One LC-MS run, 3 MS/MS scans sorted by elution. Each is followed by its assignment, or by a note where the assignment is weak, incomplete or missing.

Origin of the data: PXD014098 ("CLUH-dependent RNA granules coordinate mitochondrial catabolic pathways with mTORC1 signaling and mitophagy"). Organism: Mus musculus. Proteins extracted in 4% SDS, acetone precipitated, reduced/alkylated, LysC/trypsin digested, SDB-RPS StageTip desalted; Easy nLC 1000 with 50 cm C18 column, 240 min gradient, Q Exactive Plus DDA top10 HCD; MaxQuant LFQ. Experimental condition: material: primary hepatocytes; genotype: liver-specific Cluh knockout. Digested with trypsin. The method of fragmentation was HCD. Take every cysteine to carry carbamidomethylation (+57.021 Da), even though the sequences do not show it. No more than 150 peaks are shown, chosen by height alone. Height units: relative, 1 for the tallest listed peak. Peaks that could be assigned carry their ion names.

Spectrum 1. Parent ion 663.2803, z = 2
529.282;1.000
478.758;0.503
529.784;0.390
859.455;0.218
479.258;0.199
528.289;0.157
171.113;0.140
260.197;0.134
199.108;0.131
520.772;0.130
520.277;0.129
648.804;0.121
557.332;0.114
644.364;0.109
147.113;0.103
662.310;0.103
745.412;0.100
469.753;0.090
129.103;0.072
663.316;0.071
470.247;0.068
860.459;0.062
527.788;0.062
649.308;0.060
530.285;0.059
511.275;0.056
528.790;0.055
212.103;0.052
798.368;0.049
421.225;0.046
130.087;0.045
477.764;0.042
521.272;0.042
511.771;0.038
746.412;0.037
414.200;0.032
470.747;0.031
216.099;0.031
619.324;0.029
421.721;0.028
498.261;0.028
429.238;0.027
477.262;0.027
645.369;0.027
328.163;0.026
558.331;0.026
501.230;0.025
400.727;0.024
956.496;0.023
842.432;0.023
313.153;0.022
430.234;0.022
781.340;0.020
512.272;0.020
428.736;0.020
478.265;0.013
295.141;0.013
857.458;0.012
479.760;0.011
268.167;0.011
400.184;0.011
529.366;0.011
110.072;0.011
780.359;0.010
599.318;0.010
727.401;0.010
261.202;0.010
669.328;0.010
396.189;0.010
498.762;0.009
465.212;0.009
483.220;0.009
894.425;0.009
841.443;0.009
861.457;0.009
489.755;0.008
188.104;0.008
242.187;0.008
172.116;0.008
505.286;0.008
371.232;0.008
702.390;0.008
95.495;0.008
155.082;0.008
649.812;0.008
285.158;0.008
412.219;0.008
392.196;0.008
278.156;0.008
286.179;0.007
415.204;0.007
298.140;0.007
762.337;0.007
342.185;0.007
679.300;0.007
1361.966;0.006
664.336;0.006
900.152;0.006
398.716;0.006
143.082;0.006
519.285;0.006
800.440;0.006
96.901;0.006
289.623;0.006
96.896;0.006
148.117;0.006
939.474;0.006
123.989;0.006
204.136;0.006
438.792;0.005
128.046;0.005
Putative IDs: not identified

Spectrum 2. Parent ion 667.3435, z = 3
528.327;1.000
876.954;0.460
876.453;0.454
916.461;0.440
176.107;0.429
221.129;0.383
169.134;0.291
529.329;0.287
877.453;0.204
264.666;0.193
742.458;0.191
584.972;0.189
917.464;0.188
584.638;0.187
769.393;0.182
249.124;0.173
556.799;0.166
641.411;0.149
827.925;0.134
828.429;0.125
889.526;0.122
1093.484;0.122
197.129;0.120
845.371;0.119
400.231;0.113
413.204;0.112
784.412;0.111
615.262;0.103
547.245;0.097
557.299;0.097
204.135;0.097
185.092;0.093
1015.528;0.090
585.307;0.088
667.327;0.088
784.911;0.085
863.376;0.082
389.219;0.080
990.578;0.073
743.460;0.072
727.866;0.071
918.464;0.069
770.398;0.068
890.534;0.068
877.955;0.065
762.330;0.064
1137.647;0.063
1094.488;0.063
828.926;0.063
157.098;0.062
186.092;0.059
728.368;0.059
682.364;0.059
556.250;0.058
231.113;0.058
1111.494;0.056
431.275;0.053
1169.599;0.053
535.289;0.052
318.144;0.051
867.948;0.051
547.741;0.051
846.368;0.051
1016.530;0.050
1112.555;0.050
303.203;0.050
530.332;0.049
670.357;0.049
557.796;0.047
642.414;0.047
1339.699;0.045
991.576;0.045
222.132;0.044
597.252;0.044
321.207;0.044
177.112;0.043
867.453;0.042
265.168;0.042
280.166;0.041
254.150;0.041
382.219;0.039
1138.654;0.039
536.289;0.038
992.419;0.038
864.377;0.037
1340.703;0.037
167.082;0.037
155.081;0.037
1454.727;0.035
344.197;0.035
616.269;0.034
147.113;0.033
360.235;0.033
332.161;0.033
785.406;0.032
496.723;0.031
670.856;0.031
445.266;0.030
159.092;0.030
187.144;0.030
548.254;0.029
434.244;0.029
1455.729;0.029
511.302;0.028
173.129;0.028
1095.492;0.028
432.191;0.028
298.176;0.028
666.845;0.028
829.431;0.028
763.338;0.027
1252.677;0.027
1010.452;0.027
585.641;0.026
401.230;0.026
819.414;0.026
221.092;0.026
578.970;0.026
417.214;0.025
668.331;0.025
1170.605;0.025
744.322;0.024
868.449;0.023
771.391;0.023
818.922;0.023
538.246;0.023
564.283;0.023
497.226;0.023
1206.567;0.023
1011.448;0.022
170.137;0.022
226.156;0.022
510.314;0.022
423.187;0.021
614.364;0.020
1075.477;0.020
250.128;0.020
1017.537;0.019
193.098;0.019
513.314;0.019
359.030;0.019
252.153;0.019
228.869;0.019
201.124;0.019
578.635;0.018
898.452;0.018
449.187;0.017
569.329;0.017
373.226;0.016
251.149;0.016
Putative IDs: no reliable match
Several fragments fit a peptide of similar m/z: YGPVFSFTMVGK (2+, m/z 666.84): y1 147.113, y2 204.135, b2 221.092, y3 303.203, b3 318.144, b4 417.214, y4 434.244, y5 535.289, b5 564.283, y6 682.364, y7 769.393, y8 916.461, y9 1015.528, y11 1169.599

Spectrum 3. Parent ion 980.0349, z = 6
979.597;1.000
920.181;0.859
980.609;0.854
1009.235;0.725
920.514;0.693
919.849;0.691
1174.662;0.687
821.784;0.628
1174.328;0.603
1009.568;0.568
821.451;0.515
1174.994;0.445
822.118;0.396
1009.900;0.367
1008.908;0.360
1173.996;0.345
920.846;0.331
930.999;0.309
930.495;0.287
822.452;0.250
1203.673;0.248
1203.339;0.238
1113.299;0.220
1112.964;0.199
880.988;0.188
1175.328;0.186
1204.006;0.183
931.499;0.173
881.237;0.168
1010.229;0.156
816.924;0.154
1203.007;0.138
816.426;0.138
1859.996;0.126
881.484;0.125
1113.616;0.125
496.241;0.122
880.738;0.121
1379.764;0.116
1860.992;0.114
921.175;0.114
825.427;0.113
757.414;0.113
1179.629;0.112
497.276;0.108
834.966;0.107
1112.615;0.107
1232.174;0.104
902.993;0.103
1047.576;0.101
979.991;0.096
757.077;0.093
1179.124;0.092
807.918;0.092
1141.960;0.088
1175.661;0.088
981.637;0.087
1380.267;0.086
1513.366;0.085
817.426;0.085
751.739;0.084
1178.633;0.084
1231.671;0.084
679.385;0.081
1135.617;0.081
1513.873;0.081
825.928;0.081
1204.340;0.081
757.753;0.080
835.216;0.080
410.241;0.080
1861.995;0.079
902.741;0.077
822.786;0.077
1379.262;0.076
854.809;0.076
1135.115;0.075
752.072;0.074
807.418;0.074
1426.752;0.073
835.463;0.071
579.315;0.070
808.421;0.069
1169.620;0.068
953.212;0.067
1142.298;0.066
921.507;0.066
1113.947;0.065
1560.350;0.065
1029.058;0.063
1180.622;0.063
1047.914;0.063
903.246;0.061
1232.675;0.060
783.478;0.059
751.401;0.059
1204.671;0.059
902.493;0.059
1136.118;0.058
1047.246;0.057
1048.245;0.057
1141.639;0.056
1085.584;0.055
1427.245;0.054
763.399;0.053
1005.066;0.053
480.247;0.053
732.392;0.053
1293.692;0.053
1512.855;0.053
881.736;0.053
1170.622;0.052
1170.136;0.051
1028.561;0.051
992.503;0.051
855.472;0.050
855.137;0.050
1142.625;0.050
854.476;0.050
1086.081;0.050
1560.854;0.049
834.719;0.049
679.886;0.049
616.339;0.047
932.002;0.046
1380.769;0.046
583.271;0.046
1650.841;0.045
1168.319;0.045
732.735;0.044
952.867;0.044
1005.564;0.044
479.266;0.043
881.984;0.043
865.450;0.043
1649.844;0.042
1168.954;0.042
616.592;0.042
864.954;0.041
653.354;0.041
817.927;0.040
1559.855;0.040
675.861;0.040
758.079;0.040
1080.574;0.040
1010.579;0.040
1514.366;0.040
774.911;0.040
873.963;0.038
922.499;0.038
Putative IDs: no reliable match